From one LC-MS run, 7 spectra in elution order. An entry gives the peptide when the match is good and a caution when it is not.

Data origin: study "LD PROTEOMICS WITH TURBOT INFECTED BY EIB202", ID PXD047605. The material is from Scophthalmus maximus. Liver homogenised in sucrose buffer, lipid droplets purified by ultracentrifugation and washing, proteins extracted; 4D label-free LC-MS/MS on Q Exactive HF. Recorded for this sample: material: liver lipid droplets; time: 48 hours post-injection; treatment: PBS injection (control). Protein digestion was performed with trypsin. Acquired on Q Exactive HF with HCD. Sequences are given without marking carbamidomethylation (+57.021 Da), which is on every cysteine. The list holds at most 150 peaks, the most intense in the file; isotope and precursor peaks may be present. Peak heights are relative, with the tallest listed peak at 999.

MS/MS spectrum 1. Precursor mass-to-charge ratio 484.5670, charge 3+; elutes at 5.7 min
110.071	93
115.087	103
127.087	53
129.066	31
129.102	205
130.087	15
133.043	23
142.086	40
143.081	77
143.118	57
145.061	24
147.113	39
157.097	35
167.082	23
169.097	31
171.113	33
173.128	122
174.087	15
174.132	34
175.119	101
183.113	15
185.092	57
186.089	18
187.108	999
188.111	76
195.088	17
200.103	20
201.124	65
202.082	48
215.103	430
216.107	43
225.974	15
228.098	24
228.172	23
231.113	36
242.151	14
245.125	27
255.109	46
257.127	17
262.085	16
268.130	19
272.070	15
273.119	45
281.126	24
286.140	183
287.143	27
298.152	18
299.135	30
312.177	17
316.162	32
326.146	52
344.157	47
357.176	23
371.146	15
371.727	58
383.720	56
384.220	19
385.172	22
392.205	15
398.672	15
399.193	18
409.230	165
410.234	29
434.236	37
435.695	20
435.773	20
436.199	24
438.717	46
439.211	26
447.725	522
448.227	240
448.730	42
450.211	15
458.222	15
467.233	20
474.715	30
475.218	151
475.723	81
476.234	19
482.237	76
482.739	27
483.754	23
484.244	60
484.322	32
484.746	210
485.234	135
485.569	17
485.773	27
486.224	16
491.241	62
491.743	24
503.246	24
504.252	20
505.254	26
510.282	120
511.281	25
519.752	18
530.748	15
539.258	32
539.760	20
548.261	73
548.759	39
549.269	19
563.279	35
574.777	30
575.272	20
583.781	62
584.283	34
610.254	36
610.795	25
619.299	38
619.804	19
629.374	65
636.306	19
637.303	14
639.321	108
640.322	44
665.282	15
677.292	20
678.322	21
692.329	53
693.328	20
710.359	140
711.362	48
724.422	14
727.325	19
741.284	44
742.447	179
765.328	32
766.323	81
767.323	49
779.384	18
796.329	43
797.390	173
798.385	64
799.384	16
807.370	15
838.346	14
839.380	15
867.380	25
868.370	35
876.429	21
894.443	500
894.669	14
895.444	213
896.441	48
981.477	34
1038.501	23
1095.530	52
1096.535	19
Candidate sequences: {"DVAAGGSPSAETPHR": 0.99}
Fragment ions: 175.119 y1, 312.177 y2, 409.230 y3, 510.282 y4, 639.321 y5, 710.359 y6, 797.390 y7, 894.443 y8, 447.725 y8 2+, 981.477 y9, 491.241 y9 2+, 1038.501 y10, 519.752 y10 2+, 548.261 y11 2+, 583.781 y12 2+, 619.299 y13 2+, 215.103 b2, 286.140 b3, 357.176 b4, 392.205 y3-NH3, 779.384 y7-H2O, 876.429 y8-H2O, 438.717 y8-H2O 2+, 439.211 y8-NH3 2+, 482.237 y9-H2O 2+, 539.258 y11-H2O 2+, 574.777 y12-H2O 2+, 268.130 b3-H2O, 187.108 a2, 115.087 int(AA-CO), 129.066 int(AG), 143.081 int(AA), 143.118 int(VA-CO), 145.061 int(GS), 157.097 int(SP-CO), 167.082 int(SP-H2O), 171.113 int(VA), 185.092 int(SP), 186.089 int(AGG), 200.103 int(AAG), 202.082 int(GGS), 242.151 int(VAA), 273.119 int(AGGS), 299.135 int(GGSP), 385.172 int(PSAE), 110.071 imm. H, 188.111 a2 13C, 216.107 b2 13C, 287.143 b3 13C, 410.234 y3 13C, 448.227 y8 2+ 13C, 448.730 y8 2+ 13C2, 482.739 y9-H2O 2+ 13C, 491.743 y9 2+ 13C, 511.281 y4 13C, 539.760 y11-H2O 2+ 13C, 548.759 y11 2+ 13C, 584.283 y12 2+ 13C, 619.804 y13 2+ 13C, 640.322 y5 13C, 711.362 y6 13C, 895.444 y8 13C, 896.441 y8 13C2

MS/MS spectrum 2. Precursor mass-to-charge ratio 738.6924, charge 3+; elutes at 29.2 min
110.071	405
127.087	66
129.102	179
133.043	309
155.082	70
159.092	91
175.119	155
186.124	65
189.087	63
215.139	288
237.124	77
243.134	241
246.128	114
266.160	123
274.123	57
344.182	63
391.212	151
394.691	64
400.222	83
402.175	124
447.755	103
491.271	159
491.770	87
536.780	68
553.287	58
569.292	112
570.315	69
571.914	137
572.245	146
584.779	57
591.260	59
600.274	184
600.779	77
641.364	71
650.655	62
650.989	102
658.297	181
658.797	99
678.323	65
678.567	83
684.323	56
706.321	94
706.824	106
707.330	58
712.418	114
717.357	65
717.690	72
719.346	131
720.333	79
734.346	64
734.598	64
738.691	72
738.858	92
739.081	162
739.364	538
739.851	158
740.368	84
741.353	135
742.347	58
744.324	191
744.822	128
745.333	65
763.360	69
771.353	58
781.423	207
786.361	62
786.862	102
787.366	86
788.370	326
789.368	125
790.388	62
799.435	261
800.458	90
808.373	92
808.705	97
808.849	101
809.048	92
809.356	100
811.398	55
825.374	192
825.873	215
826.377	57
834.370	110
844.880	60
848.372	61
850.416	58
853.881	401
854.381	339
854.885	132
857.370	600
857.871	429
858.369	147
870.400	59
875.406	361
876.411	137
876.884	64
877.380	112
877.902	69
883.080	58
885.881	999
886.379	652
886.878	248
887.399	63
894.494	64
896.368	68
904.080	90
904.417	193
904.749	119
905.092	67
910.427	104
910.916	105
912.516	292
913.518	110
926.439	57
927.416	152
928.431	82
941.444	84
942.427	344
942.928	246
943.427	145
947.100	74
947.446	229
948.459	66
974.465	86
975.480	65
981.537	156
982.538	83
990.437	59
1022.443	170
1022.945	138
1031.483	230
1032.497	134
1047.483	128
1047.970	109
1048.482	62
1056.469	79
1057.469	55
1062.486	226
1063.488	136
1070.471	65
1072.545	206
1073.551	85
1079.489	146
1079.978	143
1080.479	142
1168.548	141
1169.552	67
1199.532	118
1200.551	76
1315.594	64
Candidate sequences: {"TYHLKPGTM[Oxidation]IEWGN[Deamidated]HWAR": 0.60, "TYHLKP[Oxidation]GTMIEWGN[Deamidated]HWAR": 0.15, "something else": 0.25}
Fragment ions for the leading candidate: 175.119 y1, 569.292 y4, 684.323 y5, 741.353 y6, 927.416 y7, 1056.469 y8, 786.361 y13 2+, 850.416 y14 2+, 650.655 y16 3+, 402.175 b3, 237.124 a2, 717.357 precursor-CH4SO 3+, 738.691 precursor 3+, 110.071 imm. H, 159.092 imm. W, 650.989 y16 3+ 13C, 717.690 precursor-CH4SO 3+ 13C, 786.862 y13 2+ 13C, 787.366 y13 2+ 13C2, 1057.469 y8 13C

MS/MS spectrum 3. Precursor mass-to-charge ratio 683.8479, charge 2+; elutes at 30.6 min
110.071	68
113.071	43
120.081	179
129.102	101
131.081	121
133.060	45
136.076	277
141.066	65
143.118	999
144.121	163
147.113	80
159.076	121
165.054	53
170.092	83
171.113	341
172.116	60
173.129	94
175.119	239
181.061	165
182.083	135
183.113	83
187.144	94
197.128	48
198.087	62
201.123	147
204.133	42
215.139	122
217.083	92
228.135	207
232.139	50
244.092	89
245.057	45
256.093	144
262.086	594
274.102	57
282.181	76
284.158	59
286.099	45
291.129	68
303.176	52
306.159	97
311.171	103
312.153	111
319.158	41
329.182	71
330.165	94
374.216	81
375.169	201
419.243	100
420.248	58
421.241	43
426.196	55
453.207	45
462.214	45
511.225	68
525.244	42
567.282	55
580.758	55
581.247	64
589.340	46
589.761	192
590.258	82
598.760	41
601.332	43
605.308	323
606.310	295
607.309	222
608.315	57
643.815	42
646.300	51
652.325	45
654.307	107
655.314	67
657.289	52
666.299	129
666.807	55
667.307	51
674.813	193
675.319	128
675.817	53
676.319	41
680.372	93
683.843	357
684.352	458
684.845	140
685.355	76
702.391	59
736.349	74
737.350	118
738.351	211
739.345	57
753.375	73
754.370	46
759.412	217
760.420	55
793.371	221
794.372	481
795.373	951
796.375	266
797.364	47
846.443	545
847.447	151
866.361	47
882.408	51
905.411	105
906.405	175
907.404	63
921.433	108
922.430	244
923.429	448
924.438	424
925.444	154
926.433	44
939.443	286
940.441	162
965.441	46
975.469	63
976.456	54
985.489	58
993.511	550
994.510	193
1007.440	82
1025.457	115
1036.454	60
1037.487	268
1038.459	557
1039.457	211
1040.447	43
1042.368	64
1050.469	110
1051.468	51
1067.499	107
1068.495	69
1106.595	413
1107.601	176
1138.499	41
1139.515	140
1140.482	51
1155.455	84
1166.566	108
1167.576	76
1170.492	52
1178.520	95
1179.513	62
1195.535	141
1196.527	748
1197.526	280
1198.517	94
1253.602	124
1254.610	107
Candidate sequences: {"LSVQGEVSTFN[Deamidated]GK": 0.80, "something else": 0.20}
Fragment ions: 147.113 y1, 204.133 y2, 319.158 y3, 567.282 y5, 654.307 y6, 753.375 y7, 882.408 y8, 939.443 y9, 1067.499 y10, 1166.566 y11, 1253.602 y12, 201.123 b2, 129.102 y1-H2O, 736.349 y7-NH3, 921.433 y9-H2O, 1050.469 y10-NH3, 525.244 y10-H2O 2+, 183.113 b2-H2O, 282.181 b3-H2O, 173.129 a2, 683.843 precursor 2+, 120.081 imm. F, 655.314 y6 13C, 940.441 y9 13C, 1051.468 y10-NH3 13C, 1068.495 y10 13C, 1167.576 y11 13C, 1254.610 y12 13C

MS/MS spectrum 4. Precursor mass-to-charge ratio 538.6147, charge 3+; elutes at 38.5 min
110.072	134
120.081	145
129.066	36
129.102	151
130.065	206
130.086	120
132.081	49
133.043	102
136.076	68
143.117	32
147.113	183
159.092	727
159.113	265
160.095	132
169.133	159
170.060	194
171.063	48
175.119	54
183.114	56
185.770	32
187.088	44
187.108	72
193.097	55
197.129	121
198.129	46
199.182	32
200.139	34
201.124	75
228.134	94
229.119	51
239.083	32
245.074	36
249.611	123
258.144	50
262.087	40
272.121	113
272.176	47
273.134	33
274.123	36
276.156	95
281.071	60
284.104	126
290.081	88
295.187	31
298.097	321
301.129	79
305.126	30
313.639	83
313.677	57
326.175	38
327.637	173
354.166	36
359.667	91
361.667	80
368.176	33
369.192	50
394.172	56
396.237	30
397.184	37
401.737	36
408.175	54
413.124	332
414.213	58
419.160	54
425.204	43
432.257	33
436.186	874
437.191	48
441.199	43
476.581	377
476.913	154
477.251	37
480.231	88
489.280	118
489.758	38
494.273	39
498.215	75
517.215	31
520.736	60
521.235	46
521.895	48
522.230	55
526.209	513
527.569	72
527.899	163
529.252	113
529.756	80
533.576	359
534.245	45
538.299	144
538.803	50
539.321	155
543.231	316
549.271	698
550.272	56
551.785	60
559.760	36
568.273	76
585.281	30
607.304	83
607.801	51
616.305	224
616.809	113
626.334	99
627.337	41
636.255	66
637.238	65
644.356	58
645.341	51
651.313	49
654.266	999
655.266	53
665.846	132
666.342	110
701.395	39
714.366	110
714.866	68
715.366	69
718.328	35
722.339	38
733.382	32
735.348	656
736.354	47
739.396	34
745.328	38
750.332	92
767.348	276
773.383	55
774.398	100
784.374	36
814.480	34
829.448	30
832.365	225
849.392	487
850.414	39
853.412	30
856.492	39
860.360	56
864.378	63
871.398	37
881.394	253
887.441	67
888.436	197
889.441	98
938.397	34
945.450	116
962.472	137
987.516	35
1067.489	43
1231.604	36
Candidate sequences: {"SVPVEDFTIHGGLSR": 0.85, "something else": 0.15}
Fragment ions: 175.119 y1, 432.257 y4, 489.280 y5, 626.334 y6, 313.677 y6 2+, 494.273 y9 2+, 551.785 y10 2+, 1231.604 y11, 616.305 y11 2+, 665.846 y12 2+, 714.366 y13 2+, 476.581 y13 3+, 187.108 b2, 607.304 y11-H2O 2+, 159.113 a2, 110.072 imm. H, 120.081 imm. F, 476.913 y13 3+ 13C, 477.251 y13 3+ 13C2, 607.801 y11-H2O 2+ 13C, 616.809 y11 2+ 13C, 627.337 y6 13C, 666.342 y12 2+ 13C, 714.866 y13 2+ 13C, 715.366 y13 2+ 13C2

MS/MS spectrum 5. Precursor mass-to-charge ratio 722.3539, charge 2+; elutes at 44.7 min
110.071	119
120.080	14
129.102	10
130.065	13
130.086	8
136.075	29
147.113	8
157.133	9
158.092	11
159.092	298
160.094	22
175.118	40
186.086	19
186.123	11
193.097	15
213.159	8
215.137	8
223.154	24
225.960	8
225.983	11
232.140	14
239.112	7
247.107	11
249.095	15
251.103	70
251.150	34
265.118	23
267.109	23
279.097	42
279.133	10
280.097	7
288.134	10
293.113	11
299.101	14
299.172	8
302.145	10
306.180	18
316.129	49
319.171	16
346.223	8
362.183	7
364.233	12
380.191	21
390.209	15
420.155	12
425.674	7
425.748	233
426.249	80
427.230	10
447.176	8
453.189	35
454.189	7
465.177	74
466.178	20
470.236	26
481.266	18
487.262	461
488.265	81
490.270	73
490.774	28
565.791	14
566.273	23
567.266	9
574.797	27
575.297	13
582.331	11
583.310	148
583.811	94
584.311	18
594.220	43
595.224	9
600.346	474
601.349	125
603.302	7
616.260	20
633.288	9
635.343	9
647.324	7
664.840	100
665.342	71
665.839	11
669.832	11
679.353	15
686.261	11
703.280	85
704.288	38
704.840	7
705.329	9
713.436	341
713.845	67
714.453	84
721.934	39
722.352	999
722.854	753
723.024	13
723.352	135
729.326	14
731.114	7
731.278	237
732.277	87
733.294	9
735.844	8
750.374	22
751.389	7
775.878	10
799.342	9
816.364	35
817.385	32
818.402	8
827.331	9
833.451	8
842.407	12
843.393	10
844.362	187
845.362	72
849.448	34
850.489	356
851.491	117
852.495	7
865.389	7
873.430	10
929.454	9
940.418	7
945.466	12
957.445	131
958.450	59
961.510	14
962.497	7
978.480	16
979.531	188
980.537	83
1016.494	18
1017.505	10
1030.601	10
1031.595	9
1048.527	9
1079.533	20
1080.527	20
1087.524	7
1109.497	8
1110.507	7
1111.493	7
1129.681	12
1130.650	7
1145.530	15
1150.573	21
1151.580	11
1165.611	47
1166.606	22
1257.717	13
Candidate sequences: {"DYWEHILPASGR": 0.99}
Fragment ions: 175.118 y1, 232.140 y2, 319.171 y3, 390.209 y4, 487.262 y5, 600.346 y6, 713.436 y7, 850.489 y8, 425.748 y8 2+, 979.531 y9, 490.270 y9 2+, 1165.611 y10, 583.310 y10 2+, 664.840 y11 2+, 279.097 b2, 465.177 b3, 594.220 b4, 731.278 b5, 844.362 b6, 957.445 b7, 158.092 y1-NH3, 302.145 y3-NH3, 470.236 y5-NH3, 582.331 y6-H2O, 962.497 y9-NH3, 481.266 y9-H2O 2+, 574.797 y10-NH3 2+, 251.103 a2, 703.280 a5, 816.364 a6, 929.454 a7, 713.845 precursor-NH3 2+, 722.352 precursor 2+, 223.154 int(HI-CO), 239.112 int(EH-CO), 251.150 int(HI), 267.109 int(EH), 288.134 int(WE-CO), 316.129 int(WE), 362.183 int(EHI-H2O), 364.233 int(HIL), 380.191 int(EHI), 453.189 int(WEH), 566.273 int(WEHI), 110.071 imm. H, 136.075 imm. Y, 159.092 imm. W, 160.094 imm. W 13C, 280.097 b2 13C, 426.249 y8 2+ 13C, 454.189 int(WEH) 13C, 466.178 b3 13C, 488.265 y5 13C, 490.774 y9 2+ 13C, 575.297 y10-NH3 2+ 13C, 583.811 y10 2+ 13C, 584.311 y10 2+ 13C2, 595.224 b4 13C, 601.349 y6 13C, 665.342 y11 2+ 13C, 665.839 y11 2+ 13C2, 704.288 a5 13C, 722.854 precursor 2+ 13C, 723.352 precursor 2+ 13C2, 732.277 b5 13C, 845.362 b6 13C, 851.491 y8 13C, 852.495 y8 13C2, 958.450 b7 13C, 980.537 y9 13C, 1166.606 y10 13C

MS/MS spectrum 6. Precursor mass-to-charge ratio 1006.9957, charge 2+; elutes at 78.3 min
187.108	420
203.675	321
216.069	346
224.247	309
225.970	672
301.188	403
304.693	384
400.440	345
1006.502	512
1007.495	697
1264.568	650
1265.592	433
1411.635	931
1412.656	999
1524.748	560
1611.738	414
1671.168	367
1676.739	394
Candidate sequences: {"SVITSIFDNLDYDDIGPK picked at isotope +1": 0.90}
Fragment ions: 301.188 y3, 1264.568 y11, 1411.635 y12, 1524.748 y13, 1611.738 y14, 187.108 b2, 1006.502 precursor 2+

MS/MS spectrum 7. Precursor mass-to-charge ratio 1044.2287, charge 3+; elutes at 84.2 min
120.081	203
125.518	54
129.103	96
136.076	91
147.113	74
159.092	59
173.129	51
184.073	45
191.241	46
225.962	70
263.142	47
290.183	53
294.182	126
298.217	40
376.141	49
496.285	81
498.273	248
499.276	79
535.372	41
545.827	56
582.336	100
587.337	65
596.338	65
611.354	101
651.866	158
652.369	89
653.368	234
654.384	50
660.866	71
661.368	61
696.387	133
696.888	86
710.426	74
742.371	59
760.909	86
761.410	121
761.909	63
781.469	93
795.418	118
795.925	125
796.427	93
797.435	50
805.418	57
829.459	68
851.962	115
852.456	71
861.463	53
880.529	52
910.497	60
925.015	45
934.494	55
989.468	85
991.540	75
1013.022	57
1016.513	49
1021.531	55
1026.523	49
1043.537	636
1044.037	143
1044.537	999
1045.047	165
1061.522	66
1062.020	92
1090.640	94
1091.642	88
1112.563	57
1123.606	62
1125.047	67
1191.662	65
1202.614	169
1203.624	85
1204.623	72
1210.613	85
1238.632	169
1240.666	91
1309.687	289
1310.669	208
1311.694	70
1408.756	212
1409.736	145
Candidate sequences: {"RTGPAVAPLAGVTEAESLVADNEVAVIGFFK picked at isotope +2": 0.98}
Fragment ions: 147.113 y1, 294.182 y2, 498.273 y4, 611.354 y5, 710.426 y6, 781.469 y7, 880.529 y8, 1123.606 y10, 1238.632 y11, 1309.687 y12, 1408.756 y13, 761.410 y14 2+, 582.336 b6, 653.368 b7, 496.285 b11 2+, 1090.640 b12, 545.827 b12 2+, 1191.662 b13, 596.338 b13 2+, 660.866 b14 2+, 696.387 b15 2+, 760.909 b16 2+, 910.497 b19 2+, 129.103 y1-H2O, 587.337 b13-H2O 2+, 651.866 b14-H2O 2+, 795.418 b17-H2O 2+, 851.962 b18-H2O 2+, 1409.736 b29-NH3 2+, 120.081 imm. F, 499.276 y4 13C, 652.369 b14-H2O 2+ 13C, 661.368 b14 2+ 13C, 696.888 b15 2+ 13C, 761.909 y14 2+ 13C, 795.925 b17-H2O 2+ 13C, 796.427 b17-H2O 2+ 13C2, 1091.642 b12 13C